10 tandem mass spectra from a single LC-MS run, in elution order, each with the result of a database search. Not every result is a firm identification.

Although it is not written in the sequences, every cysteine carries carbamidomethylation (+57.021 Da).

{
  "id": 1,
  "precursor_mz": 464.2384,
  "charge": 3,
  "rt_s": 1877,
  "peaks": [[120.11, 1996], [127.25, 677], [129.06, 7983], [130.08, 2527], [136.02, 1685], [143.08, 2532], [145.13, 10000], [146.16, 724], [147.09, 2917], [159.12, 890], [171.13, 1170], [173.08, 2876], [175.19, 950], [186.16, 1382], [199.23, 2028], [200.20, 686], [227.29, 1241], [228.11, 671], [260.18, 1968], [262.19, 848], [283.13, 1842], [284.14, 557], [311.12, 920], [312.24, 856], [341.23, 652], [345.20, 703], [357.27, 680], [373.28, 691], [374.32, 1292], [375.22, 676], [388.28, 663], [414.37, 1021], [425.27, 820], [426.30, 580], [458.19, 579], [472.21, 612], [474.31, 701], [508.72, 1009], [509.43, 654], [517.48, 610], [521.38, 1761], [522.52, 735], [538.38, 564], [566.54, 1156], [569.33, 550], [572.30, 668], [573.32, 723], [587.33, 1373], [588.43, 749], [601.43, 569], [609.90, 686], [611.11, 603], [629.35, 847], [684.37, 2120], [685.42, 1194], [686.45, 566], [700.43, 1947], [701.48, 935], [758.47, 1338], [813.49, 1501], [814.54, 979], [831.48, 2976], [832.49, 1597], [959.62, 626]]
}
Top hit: TASN(deam)GKFYFNLK
Assignment confidence: 0.85
Peak labels: 120.11: immonium F, 129.06: y1-H2O, 136.02: immonium Y, 145.13: a2, 147.09: y1, 173.08: b2, 260.18: y2 or b3, 345.20: b7-H2O++, 374.32: y3, 508.72: y8++, 521.38: y4, 522.52: y4 isotope, 566.54: y9++ or b10++, 609.90: y10++, 684.37: y5, 685.42: y5 isotope, 831.48: y6, 832.49: y6 isotope, 959.62: y7

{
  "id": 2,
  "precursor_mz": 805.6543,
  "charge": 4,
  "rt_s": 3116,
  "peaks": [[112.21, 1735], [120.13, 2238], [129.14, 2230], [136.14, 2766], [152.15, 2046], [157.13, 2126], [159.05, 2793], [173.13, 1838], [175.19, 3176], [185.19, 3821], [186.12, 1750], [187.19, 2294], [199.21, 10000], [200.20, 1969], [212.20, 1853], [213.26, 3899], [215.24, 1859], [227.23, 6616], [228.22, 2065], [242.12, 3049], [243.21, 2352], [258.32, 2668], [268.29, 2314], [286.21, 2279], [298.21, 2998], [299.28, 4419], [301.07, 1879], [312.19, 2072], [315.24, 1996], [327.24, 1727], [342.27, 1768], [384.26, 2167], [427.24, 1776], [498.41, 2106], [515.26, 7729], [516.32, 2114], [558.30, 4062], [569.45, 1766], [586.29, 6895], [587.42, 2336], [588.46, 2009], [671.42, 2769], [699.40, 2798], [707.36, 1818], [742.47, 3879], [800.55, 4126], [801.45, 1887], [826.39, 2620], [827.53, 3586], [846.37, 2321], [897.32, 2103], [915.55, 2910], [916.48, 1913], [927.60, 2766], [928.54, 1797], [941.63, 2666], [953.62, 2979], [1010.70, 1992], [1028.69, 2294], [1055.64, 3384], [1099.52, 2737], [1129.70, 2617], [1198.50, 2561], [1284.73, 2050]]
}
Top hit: LLATPSTCVQFKPHCSNFTLDTIAPGWR isolated at M+2
Assignment confidence: 0.75
Other possibilities: LLATPSTCVQFKPHCSN(deam)FTLDTIAPGWR isolated at M+1, probability 0.10
The extra dalton could be deamidation or an isotope peak.
Peak labels (best match): 120.13: immonium F, 157.13: y1-H2O, 159.05: immonium W, 175.19: y1, 199.21: a2, 227.23: b2, 258.32: y4++, 298.21: b3, 515.26: y4, 516.32: y4 isotope, 586.29: y5, 587.42: y5 isotope, 699.40: y6, 800.55: y7, 801.45: y7 isotope, 826.39: b8-H2O, 915.55: y8 or a9, 927.60: y16-H2O++, 1028.69: y9, 1129.70: y10

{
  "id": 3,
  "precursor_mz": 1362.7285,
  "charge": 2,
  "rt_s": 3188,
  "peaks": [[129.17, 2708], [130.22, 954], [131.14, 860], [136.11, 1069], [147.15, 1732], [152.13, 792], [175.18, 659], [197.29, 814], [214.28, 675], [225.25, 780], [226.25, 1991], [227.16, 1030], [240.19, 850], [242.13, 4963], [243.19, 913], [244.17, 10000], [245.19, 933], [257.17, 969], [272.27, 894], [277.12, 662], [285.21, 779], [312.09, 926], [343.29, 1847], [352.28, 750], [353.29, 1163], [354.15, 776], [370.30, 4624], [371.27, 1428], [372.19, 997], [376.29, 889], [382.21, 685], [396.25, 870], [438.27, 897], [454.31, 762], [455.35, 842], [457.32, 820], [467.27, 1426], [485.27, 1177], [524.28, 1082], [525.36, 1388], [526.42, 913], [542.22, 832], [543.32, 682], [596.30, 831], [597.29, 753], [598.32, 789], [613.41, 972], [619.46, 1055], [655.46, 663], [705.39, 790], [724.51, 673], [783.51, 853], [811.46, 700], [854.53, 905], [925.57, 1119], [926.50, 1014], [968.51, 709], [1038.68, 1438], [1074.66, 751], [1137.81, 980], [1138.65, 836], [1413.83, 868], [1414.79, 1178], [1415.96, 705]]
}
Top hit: LQQLGGGEAIPLEGREENIVFEVPK isolated at M+2
Assignment confidence: 0.85
Peak labels: 129.17: y1-H2O, 147.15: y1, 214.28: a2, 225.25: b2-NH3, 226.25: y2-H2O, 242.13: b2, 244.17: y2, 343.29: y3, 352.28: b3-H2O, 353.29: b3-NH3, 370.30: b3, 371.27: b3 isotope, 454.31: y4-H2O, 455.35: a4, 619.46: y5, 783.51: b8, 854.53: b9, 1074.66: y9

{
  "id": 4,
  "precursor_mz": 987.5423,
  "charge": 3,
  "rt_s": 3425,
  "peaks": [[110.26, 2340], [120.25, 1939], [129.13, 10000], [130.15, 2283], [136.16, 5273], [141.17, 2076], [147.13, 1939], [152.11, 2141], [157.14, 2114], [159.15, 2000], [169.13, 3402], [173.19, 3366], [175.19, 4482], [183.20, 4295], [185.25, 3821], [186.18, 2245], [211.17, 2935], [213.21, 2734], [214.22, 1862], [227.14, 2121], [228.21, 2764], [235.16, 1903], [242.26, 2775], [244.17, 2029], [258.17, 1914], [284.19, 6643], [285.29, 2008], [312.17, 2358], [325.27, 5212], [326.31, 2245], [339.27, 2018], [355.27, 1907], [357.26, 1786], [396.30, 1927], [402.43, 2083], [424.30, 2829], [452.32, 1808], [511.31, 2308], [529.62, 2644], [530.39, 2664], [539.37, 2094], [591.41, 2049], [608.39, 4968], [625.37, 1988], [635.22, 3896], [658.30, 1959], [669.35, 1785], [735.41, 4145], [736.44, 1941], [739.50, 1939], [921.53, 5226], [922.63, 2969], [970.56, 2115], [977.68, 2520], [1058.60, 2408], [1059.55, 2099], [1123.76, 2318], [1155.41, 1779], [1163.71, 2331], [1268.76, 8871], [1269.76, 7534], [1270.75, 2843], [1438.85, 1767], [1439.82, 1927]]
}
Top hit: LKPLNVNGQQVETVGIPIHWGFEGVAR isolated at M+2
Assignment confidence: 0.80
Other possibilities: LKPLNVN(deam)GQQVETVGIPIHWGFEGVAR isolated at M+1, probability 0.05
The extra dalton could be deamidation or an isotope peak.
Peak labels (best match): 110.26: immonium H, 120.25: immonium F, 157.14: y1-H2O, 159.15: immonium W, 173.19: y3++, 175.19: y1, 228.21: y2-H2O, 242.26: b2, 339.27: b3, 402.43: y4, 452.32: b4, 635.22: y11++, 735.41: y7, 736.44: y7 isotope, 921.53: y8, 922.63: y8 isotope, 1058.60: y9, 1163.71: a11, 1268.76: y11, 1269.76: y11 isotope, 1438.85: y13, 1439.82: y13 isotope

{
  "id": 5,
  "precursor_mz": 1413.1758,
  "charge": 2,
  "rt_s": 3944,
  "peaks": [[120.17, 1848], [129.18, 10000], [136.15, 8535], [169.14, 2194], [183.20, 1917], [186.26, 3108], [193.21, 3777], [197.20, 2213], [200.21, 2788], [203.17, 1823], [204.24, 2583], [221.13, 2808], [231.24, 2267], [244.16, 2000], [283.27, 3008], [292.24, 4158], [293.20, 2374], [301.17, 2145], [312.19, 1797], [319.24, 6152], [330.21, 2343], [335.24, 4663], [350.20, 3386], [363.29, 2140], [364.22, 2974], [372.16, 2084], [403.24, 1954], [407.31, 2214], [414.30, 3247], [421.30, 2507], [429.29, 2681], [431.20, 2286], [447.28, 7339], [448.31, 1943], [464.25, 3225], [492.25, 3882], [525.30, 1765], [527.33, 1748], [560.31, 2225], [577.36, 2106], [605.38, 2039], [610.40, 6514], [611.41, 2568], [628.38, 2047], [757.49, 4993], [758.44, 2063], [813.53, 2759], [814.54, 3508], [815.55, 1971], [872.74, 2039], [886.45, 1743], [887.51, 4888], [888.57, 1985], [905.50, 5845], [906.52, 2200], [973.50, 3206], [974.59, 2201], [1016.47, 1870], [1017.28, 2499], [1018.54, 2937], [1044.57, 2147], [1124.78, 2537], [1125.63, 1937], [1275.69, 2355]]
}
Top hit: AAGYELGKDITLAMDCAASEFYKDGK isolated at M+1
Assignment confidence: 0.90
Peak labels: 120.17: immonium F, 129.18: y1-H2O, 136.15: immonium Y, 186.26: y2-H2O, 200.21: b3, 204.24: y2, 301.17: y3-H2O, 319.24: y3, 335.24: a4, 363.29: b4, 429.29: y4-H2O, 447.28: y4, 448.31: y4 isotope, 464.25: a5, 492.25: b5, 577.36: a6, 605.38: b6, 610.40: y5, 611.41: y5 isotope, 757.49: y6, 758.44: y6 isotope, 886.45: y7, 887.51: b9-H2O, 888.57: b9-H2O isotope, 905.50: b9, 906.52: b9 isotope, 973.50: y8, 974.59: y8 isotope, 1018.54: b10, 1044.57: y9, 1275.69: y11

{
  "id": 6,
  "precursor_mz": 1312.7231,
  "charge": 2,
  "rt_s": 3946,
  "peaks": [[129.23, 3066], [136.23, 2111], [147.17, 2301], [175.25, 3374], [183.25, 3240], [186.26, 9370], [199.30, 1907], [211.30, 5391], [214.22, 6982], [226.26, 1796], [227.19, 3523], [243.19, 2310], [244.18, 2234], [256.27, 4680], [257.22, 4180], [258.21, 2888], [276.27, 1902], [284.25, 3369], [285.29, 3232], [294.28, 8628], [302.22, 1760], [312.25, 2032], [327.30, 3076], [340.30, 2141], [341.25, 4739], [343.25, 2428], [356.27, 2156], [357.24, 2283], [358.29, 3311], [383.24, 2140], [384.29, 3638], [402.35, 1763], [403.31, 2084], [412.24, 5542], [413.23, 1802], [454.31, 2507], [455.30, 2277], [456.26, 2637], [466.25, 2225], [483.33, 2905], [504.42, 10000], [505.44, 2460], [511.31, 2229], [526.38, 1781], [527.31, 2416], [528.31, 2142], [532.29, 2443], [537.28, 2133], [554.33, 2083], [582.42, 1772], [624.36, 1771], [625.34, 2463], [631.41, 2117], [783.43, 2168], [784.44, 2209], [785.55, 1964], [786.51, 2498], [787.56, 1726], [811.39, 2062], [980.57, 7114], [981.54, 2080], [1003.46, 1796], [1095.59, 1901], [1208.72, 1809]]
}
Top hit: NVLGSYGYSEIRLPIVEQTPLFK isolated at M+1
Assignment confidence: 0.55
Peak labels: 129.23: y1-H2O, 136.23: immonium Y, 147.17: y1, 186.26: a2, 214.22: b2, 276.27: y2-H2O, 294.28: y2, 327.30: b3, 356.27: a4, 384.29: b4, 454.31: b5-NH3, 504.42: y4, 505.44: y4 isotope

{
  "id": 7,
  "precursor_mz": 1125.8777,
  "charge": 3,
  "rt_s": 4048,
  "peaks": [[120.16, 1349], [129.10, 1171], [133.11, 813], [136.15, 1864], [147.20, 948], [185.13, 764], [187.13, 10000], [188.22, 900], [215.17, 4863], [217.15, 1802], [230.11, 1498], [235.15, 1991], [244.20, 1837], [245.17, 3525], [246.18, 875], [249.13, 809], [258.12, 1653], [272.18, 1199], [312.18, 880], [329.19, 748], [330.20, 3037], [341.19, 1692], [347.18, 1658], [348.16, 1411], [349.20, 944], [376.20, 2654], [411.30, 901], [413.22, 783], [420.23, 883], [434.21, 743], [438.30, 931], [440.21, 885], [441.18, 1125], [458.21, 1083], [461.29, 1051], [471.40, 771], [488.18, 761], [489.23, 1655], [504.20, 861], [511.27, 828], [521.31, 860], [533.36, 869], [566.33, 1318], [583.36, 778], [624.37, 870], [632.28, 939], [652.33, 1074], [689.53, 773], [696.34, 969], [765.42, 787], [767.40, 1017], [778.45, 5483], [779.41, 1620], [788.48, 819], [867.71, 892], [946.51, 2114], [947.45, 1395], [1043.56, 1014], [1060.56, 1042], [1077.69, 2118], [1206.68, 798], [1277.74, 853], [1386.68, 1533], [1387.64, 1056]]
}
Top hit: TLDQPFMLYLAYNAPHLPNDNPAPDQYQK isolated at M+1
Assignment confidence: 0.60
Other possibilities: TLDQPFMLYLAYN(deam)APHLPNDNPAPDQYQK, probability 0.15; TLDQPFMLYLAYNAPHLPN(deam)DNPAPDQYQK, probability 0.05
Peak labels (best match): 120.16: immonium F, 129.10: y1-H2O, 136.15: immonium Y, 147.20: y1, 187.13: a2, 215.17: b2, 312.18: b3-H2O, 330.20: b3, 341.19: y5++, 420.23: y3-H2O, 438.30: y3, 440.21: b4-H2O, 441.18: b4-NH3, 458.21: b4, 566.33: y4, 778.45: y6, 779.41: y6 isotope, 867.71: y15++, 946.51: y8 or b8, 1043.56: b18++ or y9-NH3, 1060.56: y9, 1386.68: y12, 1387.64: y12 isotope

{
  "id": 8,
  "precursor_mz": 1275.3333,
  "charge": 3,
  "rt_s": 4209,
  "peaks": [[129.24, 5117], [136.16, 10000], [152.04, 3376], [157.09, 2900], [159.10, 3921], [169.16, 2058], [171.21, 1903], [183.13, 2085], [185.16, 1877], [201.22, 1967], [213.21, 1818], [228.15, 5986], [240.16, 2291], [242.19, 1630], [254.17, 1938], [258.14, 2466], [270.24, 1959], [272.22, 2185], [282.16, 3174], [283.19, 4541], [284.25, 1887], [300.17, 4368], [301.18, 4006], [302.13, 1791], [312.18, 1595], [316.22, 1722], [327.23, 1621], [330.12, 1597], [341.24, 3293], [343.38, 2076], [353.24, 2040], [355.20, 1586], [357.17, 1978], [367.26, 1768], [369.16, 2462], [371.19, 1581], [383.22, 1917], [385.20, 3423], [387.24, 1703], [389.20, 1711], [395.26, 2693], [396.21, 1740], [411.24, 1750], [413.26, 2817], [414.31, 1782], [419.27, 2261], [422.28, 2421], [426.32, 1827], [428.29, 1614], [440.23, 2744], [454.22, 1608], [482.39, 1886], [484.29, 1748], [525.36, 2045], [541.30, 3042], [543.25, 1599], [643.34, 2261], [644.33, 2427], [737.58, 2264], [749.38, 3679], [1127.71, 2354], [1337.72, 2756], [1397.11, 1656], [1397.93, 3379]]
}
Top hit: GVALSDWSTLPDSLKPALEAIALHGTEENFERVEK isolated at M+1
Assignment confidence: 0.90
Peak labels: 129.24: a2 or y1-H2O, 157.09: b2, 159.10: immonium W, 228.15: b3, 258.14: y2-H2O, 341.24: b4, 428.29: b5, 525.36: b6-H2O, 543.25: b6, 643.34: y5-NH3, 1337.72: y11, 1397.11: y25++

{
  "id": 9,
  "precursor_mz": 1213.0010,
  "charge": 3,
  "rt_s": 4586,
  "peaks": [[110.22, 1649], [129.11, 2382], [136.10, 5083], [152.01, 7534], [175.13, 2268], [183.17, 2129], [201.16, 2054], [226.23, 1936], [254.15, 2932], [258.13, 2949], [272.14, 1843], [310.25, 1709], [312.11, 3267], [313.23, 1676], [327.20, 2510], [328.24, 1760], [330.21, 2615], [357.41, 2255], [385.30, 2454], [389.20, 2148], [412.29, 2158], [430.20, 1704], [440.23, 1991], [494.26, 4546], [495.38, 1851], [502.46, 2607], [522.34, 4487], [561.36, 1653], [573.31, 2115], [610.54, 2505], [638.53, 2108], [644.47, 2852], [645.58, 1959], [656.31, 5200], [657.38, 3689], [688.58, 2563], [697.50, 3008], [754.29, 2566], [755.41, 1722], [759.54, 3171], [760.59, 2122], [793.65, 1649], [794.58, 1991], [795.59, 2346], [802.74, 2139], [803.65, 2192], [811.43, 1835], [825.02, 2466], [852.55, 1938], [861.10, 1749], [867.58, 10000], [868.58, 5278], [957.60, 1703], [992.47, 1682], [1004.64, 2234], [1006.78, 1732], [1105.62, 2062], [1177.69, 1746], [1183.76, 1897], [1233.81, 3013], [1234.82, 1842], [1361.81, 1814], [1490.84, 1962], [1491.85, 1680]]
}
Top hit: VTAIHPATGISESELLTLAAAVEQGATHPLAQAIVR isolated at M+1
Assignment confidence: 0.99
Peak labels: 110.22: immonium H, 175.13: y1, 183.17: b2-H2O, 201.16: b2, 254.15: b3-H2O, 272.14: b3, 310.25: b6++, 385.30: b4, 522.34: b5, 697.50: b14++, 795.59: y15++, 861.10: b17++, 867.58: y8, 868.58: y8 isotope, 1004.64: y9, 1006.78: y30+++, 1105.62: y10, 1177.69: b12, 1233.81: y12, 1234.82: y12 isotope, 1361.81: y13, 1490.84: y14, 1491.85: y14 isotope

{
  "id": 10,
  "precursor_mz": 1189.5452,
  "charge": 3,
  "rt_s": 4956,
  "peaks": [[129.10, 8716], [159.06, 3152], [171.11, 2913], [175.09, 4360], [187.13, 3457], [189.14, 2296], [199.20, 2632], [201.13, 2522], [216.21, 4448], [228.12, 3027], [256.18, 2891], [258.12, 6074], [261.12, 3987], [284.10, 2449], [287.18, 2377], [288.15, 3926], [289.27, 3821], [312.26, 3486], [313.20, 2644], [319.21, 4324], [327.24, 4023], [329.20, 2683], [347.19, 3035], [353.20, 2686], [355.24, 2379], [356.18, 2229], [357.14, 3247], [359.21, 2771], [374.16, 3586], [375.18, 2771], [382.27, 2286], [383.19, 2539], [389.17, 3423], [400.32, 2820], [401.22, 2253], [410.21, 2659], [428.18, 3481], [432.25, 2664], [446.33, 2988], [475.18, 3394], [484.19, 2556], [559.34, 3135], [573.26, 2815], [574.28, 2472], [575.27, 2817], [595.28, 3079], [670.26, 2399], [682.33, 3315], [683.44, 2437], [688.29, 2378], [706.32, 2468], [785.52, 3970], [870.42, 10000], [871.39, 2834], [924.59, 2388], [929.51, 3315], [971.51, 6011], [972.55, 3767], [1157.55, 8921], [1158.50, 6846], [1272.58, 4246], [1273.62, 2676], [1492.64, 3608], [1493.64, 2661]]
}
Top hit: STGEAMELMEQLASKLPTGVGYDWTGMSYQER isolated at M+1
Assignment confidence: 0.70
Other possibilities: STGEAMELMEQ(deam)LASKLPTGVGYDWTGMSYQER, probability 0.20
The extra dalton could be deamidation or an isotope peak.
Peak labels (best match): 159.06: immonium W, 171.11: b2-H2O, 175.09: y1, 189.14: b2, 228.12: b3-H2O, 287.18: y2-NH3, 357.14: b4-H2O, 410.21: b8++, 428.18: b5-H2O, 432.25: y3, 446.33: b5, 595.28: y4, 682.33: y5, 688.29: b7-H2O, 706.32: b7, 870.42: y7, 871.39: y7 isotope, 971.51: y8, 972.55: y8 isotope, 1157.55: y9, 1158.50: y9 isotope, 1272.58: y10, 1273.62: y10 isotope, 1492.64: y12, 1493.64: y12 isotope

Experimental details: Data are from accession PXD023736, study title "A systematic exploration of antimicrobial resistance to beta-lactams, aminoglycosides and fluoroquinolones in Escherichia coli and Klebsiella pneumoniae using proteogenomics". Organism(s): Escherichia coli. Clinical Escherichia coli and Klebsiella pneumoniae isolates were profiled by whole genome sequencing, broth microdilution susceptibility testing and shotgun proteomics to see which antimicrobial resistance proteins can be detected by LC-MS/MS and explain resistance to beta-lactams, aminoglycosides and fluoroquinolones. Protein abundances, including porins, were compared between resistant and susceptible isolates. Conditions of this sample: material: cell pellet; medium: Mueller-Hinton II broth; time: overnight culture. The proteins had been digested by trypsin. How were the spectra acquired? On Orbitrap Fusion Lumos, using HCD. Fragment m/z values are accurate only to about 0.5.